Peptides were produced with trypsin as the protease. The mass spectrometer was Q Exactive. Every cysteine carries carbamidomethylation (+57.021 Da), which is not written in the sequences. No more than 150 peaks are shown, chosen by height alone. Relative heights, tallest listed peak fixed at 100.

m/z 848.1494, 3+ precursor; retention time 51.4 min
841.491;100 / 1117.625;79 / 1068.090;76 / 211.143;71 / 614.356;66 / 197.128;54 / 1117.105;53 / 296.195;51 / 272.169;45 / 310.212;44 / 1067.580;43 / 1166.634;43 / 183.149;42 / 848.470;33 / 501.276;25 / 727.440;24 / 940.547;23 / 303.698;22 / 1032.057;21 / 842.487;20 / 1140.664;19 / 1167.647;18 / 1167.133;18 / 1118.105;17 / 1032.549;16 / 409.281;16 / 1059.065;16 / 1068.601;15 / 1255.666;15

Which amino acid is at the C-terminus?
R, arginine.

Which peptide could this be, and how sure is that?
LPVVATVNHLDKDSLVNILTQPR, almost certain, 99%

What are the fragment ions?
ion	m/z
a2+	183.149
PV internal	197.128
b2+	211.143
y2+	272.169
PVV internal	296.195
b3+	310.212
b4+	409.281
y4+	501.276
y5+	614.356
y6+	727.440
y7+	841.491
y7+ isotope	842.487
y8+	940.547
y18++	1032.057
y19-NH3++	1059.065
y19++	1067.580
y19++ isotope	1068.090
y19++ 2nd isotope	1068.601
y20++	1117.105
y10+	1140.664
y21++	1166.634
y21++ isotope	1167.133
y11+	1255.666